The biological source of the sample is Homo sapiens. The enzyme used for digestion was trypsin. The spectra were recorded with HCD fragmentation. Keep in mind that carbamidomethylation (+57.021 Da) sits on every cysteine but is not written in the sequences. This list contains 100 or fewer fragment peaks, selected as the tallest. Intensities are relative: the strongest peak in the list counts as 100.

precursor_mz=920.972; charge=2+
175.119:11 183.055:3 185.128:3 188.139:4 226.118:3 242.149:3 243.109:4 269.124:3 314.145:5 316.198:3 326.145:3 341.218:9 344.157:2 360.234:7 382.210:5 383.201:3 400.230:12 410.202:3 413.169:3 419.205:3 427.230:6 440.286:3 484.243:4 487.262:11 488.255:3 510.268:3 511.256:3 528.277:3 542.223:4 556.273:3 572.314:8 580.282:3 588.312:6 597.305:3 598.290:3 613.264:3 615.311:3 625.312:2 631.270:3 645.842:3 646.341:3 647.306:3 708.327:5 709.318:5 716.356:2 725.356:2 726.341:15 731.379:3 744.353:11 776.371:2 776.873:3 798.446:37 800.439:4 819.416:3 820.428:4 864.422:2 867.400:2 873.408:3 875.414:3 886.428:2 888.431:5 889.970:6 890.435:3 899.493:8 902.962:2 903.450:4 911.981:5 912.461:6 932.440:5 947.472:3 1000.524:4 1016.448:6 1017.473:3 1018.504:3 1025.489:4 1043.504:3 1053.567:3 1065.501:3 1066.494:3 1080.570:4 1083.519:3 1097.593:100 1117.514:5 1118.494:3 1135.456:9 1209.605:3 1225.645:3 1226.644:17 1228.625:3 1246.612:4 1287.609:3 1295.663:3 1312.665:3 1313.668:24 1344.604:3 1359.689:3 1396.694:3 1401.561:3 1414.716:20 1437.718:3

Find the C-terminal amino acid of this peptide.
Arginine, written R.

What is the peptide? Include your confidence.
LAGGQTSQ(+0.98)PTTPLTSPQR (confidence 99%)

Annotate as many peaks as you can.
175.119 y1 | 400.230 y3 | 487.262 y4 | 588.312 y5 | 798.446 y7 | 899.493 y8 | 1097.593 y10 | 1226.644 y11 | 1313.668 y12 | 1414.716 y13 | 185.128 b2 | 242.149 b3 | 427.230 b5 | 528.277 b6 | 615.311 b7 | 744.353 b8 | 1043.504 b11 | 383.201 y3-NH3 | 1080.570 y10-NH3 | 1209.605 y11-NH3 | 1295.663 y12-H2O | 1396.694 y13-H2O | 410.202 b5-NH3 | 510.268 b6-H2O | 511.256 b6-NH3 | 597.305 b7-H2O | 726.341 b8-H2O | 1025.489 b11-H2O | 716.356 a8 | 912.461 precursor-NH3++ | 226.118 internal PQ | 243.109 internal GGQ | 314.145 internal AGGQ | 344.157 internal GGQT

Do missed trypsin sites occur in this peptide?
None present.

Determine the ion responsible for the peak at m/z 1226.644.
What appears at m/z 1226.644 is y11, namely the last 11 residues (QPTTPLTSPQR), charge 1+.